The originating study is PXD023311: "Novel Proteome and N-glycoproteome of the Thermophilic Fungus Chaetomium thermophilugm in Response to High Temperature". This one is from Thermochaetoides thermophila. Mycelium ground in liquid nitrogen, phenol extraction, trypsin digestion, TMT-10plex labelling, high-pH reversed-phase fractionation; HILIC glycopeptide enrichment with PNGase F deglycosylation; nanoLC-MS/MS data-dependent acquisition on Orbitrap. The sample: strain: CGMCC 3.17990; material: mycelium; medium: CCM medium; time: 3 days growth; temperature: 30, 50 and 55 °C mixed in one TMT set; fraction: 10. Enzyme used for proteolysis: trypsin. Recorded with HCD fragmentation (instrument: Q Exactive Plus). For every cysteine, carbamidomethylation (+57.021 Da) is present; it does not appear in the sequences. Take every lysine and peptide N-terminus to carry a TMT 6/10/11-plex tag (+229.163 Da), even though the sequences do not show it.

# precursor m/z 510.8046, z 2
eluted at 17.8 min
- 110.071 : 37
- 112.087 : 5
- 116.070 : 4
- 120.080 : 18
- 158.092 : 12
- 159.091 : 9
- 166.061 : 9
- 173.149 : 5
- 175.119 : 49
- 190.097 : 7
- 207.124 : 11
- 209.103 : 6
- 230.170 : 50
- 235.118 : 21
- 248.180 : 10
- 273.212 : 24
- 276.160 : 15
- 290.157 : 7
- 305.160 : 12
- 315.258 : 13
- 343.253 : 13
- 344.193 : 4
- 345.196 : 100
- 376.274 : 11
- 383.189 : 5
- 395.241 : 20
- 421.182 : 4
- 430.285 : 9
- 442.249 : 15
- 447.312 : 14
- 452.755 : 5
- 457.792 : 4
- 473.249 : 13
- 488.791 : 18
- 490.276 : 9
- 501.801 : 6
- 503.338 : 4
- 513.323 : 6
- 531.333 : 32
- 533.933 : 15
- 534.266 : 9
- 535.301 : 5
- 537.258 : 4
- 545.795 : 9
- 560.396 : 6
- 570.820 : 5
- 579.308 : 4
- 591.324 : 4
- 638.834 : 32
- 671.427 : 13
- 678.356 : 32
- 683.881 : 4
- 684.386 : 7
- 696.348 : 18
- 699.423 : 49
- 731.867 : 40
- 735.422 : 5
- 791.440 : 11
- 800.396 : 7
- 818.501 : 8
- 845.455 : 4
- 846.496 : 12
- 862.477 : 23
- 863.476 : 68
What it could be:
#1 ISTPAFR - almost certain, 98%
Modifications: only the fixed ones
Elemental formula: C44[13C]4H78N11[15N]O12
Theoretical neutral mass: 1019.5967 Da
Precursor mass error: -2.0 ppm
Taxon: Chaetomium thermophilum
Observed mass: 1019.595 Da
Marked peaks:
- 110.071 : 37 "n/a"
- 112.087 : 5 "imm(R-NH3)"
- 116.070 : 4 "n/a"
- 120.080 : 18 "imm(F)"
- 158.092 : 12 "y1-NH3"
- 159.091 : 9 "n/a"
- 166.061 : 9 "n/a"
- 173.149 : 5 "n/a"
- 175.119 : 49 "y1"
- 190.097 : 7 "n/a"
- 207.124 : 11 "n/a"
- 209.103 : 6 "n/a"
- 230.170 : 50 "tag ion"
- 235.118 : 21 "n/a"
- 248.180 : 10 "n/a"
- 273.212 : 24 "n/a"
- 276.160 : 15 "n/a"
- 290.157 : 7 "n/a"
- 305.160 : 12 "y2-NH3"
- 315.258 : 13 "a1"
- 343.253 : 13 "b1"
- 344.193 : 4 "n/a"
- 345.196 : 100 "n/a"
- 376.274 : 11 "n/a"
- 383.189 : 5 "n/a"
- 395.241 : 20 "n/a"
- 421.182 : 4 "n/a"
- 430.285 : 9 "b2"
- 442.249 : 15 "n/a"
- 447.312 : 14 "n/a"
- 452.755 : 5 "n/a"
- 457.792 : 4 "n/a"
- 473.249 : 13 "y4-NH3"
- 488.791 : 18 "n/a"
- 490.276 : 9 "y4"
- 501.801 : 6 "prec-H2O^2"
- 503.338 : 4 "a3"
- 513.323 : 6 "b3-H2O"
- 531.333 : 32 "b3"
- 533.933 : 15 "n/a"
- 534.266 : 9 "n/a"
- 535.301 : 5 "n/a"
- 537.258 : 4 "n/a"
- 545.795 : 9 "n/a"
- 560.396 : 6 "n/a"
- 570.820 : 5 "n/a"
- 579.308 : 4 "n/a"
- 591.324 : 4 "y5"
- 638.834 : 32 "n/a"
- 671.427 : 13 "a5"
- 678.356 : 32 "y6"
- 683.881 : 4 "n/a"
- 684.386 : 7 "n/a"
- 696.348 : 18 "n/a"
- 699.423 : 49 "b5"
- 731.867 : 40 "n/a"
- 735.422 : 5 "n/a"
- 791.440 : 11 "n/a"
- 800.396 : 7 "n/a"
- 818.501 : 8 "a6"
- 845.455 : 4 "n/a"
- 846.496 : 12 "b6"
- 862.477 : 23 "n/a"
- 863.476 : 68 "n/a"